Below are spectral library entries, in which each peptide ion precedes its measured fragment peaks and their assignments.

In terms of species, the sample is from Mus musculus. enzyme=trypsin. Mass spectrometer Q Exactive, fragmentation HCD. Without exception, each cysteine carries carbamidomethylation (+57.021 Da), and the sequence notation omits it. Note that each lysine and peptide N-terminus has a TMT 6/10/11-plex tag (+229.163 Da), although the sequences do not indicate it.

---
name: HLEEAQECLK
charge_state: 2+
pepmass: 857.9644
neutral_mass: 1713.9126
peak_mz: [100.2629,101.9863,104.9302,114.4020,115.3768,120.1633,146.2219,158.1174,173.1497,175.1562,176.1597,186.1526,188.1595,230.1703,233.7197,248.1796,270.8748,325.9609,335.1444,339.2336,367.2286,376.2756,452.3175,458.8867,480.3138,489.3591,530.2705,609.3556,649.3898,659.3750,673.3818,738.3994,759.0729,778.4319,809.4349,823.8000,850.9452,906.4926,937.4944,977.5300,1045.5293,1059.5221,1066.5337,1106.5675,1235.6162,1236.6199,1339.6538,1348.6991,1557.7861,1559.7957,1665.8701]
int: [2,2,2,2,2,2,2,2,10,8,16,2,10,100,3,3,2,3,2,23,51,42,3,2,20,4,3,25,17,3,4,20,3,5,5,3,3,4,4,9,3,5,3,5,3,4,3,11,5,13,3]
annotation: [null,null,null,null,null,null,null,null,null,null,null,null,null,"intact tag",null,null,null,null,null,"a1","b1","y1","a2",null,"b2","y2",null,"b3","y3",null,null,"b4",null,"y4","b5",null,null,"y5","b6","y6",null,null,"b7","y7","y8","y8 iso1","b9","y9",null,null,null]
Confidence: very high, 99%

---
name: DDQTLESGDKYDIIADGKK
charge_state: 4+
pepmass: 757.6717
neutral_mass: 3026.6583
peak_mz: [158.1360,159.1333,173.1498,175.1566,176.1599,186.1529,188.1598,230.1703,248.1810,258.1568,273.2125,345.1975,376.2756,388.2386,395.2801,395.7814,415.2872,453.2956,460.2243,488.8146,529.3192,545.3564,588.2831,601.8981,613.0497,613.3837,632.4301,633.4288,635.4371,636.3561,645.3016,671.3214,689.3312,700.0767,725.3754,740.9415,774.4077,790.5553,802.4141,819.4889,841.0094,841.5099,895.1618,895.4248,905.5837,913.4463,919.5728,931.4579,933.8375,951.5107,952.1829,957.1845,957.5190,969.9870,970.9780,976.6198,1018.4882,1027.0325,1048.5785,1049.5962,1089.7048,1119.5657,1190.5378,1357.2086]
int: [4,3,5,3,7,5,6,58,3,3,4,15,16,3,6,100,4,3,39,7,3,5,10,15,4,15,10,12,13,7,3,4,12,7,12,3,5,16,9,3,4,6,4,3,5,30,4,14,5,3,7,7,15,5,3,9,3,4,6,5,4,8,14,3]
annotation: [null,null,null,null,null,null,null,"intact tag",null,null,null,"b1","y1",null,null,"y3^2+","internal GK","y4^2+","b2","y5^2+",null,"y6^2+","b3","y7^2+",null,"y10^3+",null,null,null,"internal DKY",null,"b4-H2O","b4",null,null,"y9^2+","b10^2+","y3","b5",null,null,null,"y18^3+",null,"y4","b12^2+","y10^2+","b6",null,null,null,null,null,"b13^2+",null,"y5","b7",null,null,null,"y6","b16^2+","b9",null]
Confidence: very high, 99%

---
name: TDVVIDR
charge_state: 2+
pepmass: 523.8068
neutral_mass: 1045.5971
peak_mz: [112.0874,114.0917,115.0869,116.0710,123.1171,136.0757,142.0865,157.1087,158.0560,158.0925,158.1177,162.0761,170.1174,172.1332,174.0551,175.1191,175.1561,176.1598,183.1128,184.1334,186.0762,188.1282,188.1597,202.1074,226.1552,228.1595,229.1184,230.1703,234.1445,248.1419,252.1342,273.1196,288.2029,290.1459,303.2230,324.2173,331.2180,351.2021,368.2298,376.2763,386.2036,386.8978,395.6990,404.7056,442.7505,446.2449,463.3081,470.2614,473.2924,490.3191,502.2967,517.3187,545.3140,589.3865,601.3673,616.3132,616.3856,644.3819,660.4246,670.4085,757.4669,872.4969,888.4754,889.4781]
int: [7,5,6,12,5,3,3,5,6,14,16,3,3,3,4,100,3,4,13,3,13,10,4,15,2,3,4,31,10,20,4,11,4,4,3,5,5,5,4,8,5,3,3,4,3,48,4,5,2,13,4,4,38,3,22,3,4,30,4,3,4,11,5,14]
annotation: ["imm. R-NH3",null,null,null,null,null,null,"y1-H2O",null,"y1-NH3",null,null,null,null,null,"y1",null,null,null,null,null,null,null,null,null,null,"internal ID","intact tag",null,null,null,"y2-NH3",null,"y2","a1",null,"b1",null,null,null,"y3-NH3",null,null,null,null,"b2",null,null,null,null,"y4","a3","b3",null,"y5",null,"a4","b4",null,null,"b5","b6",null,null]
Confidence: very high, 99%